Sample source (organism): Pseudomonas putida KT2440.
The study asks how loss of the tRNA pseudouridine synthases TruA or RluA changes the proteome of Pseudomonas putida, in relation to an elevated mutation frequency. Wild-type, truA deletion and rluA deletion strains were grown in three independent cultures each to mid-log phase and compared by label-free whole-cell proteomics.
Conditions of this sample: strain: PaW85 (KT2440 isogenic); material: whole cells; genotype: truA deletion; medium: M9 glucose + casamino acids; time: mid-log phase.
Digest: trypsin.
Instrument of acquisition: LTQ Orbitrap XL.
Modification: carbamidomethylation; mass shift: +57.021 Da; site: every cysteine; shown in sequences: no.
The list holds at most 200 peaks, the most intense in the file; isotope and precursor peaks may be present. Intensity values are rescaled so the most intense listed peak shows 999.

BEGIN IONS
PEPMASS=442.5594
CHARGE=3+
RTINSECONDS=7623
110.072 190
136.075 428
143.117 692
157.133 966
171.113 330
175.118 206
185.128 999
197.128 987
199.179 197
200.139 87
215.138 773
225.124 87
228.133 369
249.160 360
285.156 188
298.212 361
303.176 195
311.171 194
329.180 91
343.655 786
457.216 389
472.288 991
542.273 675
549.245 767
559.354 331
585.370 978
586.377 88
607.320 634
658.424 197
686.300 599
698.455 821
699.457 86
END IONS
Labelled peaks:
  175.118 y1
  303.176 y3
  549.245 y5
  686.300 y6
  343.655 y6^2
  457.216 y8^2
  542.273 y10^2
  225.124 b2-H2O
  215.138 a2
  285.156 int GLN
  110.072 immonium H
Candidate: ELGLNLHMDGAR, 0.99
Molecular formula: C55H92N18O18S
Precursor mass error: +0.5 ppm
From protein: L-threonine aldolase (ltaE, Q88R13)
Position in protein: 166-177
Protein's organism: Pseudomonas putida
Order not shown by the fragments: E1-L2, G3-L4, N5-L6, M8-D9, G10-A11